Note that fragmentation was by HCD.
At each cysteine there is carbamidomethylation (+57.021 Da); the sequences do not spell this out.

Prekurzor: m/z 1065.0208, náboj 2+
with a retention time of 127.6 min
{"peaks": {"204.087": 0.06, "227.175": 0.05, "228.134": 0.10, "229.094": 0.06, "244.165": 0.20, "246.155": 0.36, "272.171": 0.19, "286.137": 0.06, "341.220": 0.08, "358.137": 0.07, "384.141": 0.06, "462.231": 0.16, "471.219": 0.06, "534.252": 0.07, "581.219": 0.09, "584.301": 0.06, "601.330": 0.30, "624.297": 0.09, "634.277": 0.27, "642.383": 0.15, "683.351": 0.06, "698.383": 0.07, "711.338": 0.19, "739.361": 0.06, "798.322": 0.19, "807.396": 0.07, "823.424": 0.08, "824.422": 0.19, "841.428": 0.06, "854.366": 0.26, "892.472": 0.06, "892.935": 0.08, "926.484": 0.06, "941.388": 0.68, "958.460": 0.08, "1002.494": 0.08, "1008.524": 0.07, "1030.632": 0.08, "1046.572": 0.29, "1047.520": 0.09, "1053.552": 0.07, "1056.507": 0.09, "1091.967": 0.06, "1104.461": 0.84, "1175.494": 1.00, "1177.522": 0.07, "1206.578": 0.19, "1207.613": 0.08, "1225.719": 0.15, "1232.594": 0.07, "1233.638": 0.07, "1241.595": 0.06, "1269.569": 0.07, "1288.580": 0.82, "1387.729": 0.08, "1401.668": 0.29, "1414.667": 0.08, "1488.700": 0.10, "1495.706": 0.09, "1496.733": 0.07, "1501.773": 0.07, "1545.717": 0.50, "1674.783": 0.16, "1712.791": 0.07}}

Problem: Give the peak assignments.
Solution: 246.155 y2, 462.231 y4, 634.277 y6, 854.366 y8, 941.388 y9, 1104.461 y10, 1175.494 y11, 1288.580 y12, 1401.668 y13, 1488.700 y14, 1545.717 y15, 1674.783 y16, 227.175 b2, 341.220 b3, 584.301 b5, 841.428 b8, 624.297 b6-NH3, 711.338 b7-NH3, 823.424 b8-H2O, 824.422 b8-NH3, 1008.524 b10-NH3, 1056.507 precursor-NH3^2, 228.134 int. LN, 229.094 int. NN, 358.137 int. NNE, 471.219 int. LNNE

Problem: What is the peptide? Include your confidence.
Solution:
1) LLNNEGSLLAYSGYGDTDAR | 99%

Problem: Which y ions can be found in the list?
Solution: y2, y4, y6, y8, y9, y10, y11, y12, y13, y14, y15 and y16.